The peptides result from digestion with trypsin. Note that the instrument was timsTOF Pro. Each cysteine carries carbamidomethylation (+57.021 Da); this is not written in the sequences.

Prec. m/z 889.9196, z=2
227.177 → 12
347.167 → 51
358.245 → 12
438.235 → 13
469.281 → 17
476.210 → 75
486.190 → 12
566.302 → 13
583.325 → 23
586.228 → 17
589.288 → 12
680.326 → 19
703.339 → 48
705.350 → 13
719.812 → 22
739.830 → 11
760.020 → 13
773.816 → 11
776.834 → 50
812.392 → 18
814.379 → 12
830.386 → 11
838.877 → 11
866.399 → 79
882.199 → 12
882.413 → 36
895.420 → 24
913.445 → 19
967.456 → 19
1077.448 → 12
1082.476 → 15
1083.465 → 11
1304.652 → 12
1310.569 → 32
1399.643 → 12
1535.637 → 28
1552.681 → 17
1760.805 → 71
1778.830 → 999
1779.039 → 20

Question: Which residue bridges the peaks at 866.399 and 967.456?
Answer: Taking the difference yields 101.057, in agreement with threonine (T), residue mass 101.048.

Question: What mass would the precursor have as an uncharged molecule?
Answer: M = (m/z − 1.00728) × 2 = 1777.825 Da.

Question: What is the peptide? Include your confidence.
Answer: LIGGQNNDTYNIEN(+0.98)GR - 95%

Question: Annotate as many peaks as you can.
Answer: {"227.177": "b2", "347.167": "y3", "469.281": "b5", "476.210": "y4", "566.302": "b6-17", "583.325": "b6", "589.288": "y5", "680.326": "b7-17", "703.339": "y6", "719.812": "y12^2", "776.834": "y14^2", "812.392": "b8", "866.399": "y7", "895.420": "b9-18", "913.445": "b9", "967.456": "y8", "1082.476": "y9", "1310.569": "y11", "1535.637": "y14-17", "1552.681": "y14", "1778.830": "prec"}

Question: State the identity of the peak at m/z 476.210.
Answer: m/z 476.210 is labelled y4, which refers to the last 4 residues (ENGR), charge 1+.

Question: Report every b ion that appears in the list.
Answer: b2, b5, b6, b8 and b9.